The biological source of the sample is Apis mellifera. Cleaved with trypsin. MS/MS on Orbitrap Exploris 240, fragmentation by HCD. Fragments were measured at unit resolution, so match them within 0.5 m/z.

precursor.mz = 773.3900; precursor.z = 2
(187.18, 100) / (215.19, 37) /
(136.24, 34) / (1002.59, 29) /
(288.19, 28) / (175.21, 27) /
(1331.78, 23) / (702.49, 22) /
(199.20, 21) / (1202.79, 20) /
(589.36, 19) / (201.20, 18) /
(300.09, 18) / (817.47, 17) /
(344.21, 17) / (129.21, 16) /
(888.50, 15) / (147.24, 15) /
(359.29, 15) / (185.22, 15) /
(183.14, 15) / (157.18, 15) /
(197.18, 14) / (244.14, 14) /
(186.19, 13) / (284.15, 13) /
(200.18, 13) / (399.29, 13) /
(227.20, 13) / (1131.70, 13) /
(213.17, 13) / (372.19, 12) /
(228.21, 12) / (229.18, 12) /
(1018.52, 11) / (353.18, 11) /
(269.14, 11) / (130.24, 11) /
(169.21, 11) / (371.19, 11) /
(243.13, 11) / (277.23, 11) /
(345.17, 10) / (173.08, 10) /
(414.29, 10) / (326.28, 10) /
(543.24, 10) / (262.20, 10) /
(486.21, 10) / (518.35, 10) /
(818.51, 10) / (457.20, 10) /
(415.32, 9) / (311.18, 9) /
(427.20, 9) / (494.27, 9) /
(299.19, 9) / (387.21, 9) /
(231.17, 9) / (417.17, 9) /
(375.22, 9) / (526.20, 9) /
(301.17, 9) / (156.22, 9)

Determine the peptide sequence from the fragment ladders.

Precursor m/z 773.3900 at 2+ works out to 1544.765 Da neutral mass.

y ladder, read from the C-terminal end, beginning with water plus a proton (19.018):
y1 175.21: +156.19 = R
y2 288.19: +112.98 = L/I
y3 417.17: +128.98 = E
y4 518.35: +101.18 = T
y5 589.36: +71.01 = A
y6 702.49: +113.13 = L/I
y7 817.47: +114.98 = D
y8 888.50: +71.03 = A
y9 1002.59: +114.09 = N
y10 1131.70: +129.11 = E
y11 1202.79: +71.09 = A
y12 1331.78: +128.99 = E
Step from the final y ion to the whole peptide (MH+): 213.99 = possibly D + V, or L/I + T

b ladder (N-terminus first), start = proton (1.007):
b2 215.19: +214.18 = possibly D + V, or L/I + T
b3 344.21: +129.02 = E

These steps get as far as <gap 214.18>EAENADLATELR, leaving the gaps open. Mass does not tell L from I, so L stands for either.

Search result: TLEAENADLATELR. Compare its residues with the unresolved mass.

214.18 = TL (calculated 214.132)
The whole peptide comes to 1544.768 Da, against 1544.765 measured.

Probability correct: 0.99
What each peak is:
187.18: a2
215.19: b2
1002.59: y9
288.19: y2
175.21: y1
1331.78: y12
702.49: y6
1202.79: y11
589.36: y5
817.47: y7
344.21: b3
888.50: y8
157.18: y1-H2O
197.18: b2-H2O
399.29: y3-H2O
1131.70: y10
326.28: b3-H2O
518.35: y4
818.51: y7 iso1
387.21: a4
417.17: y3
526.20: b5-H2O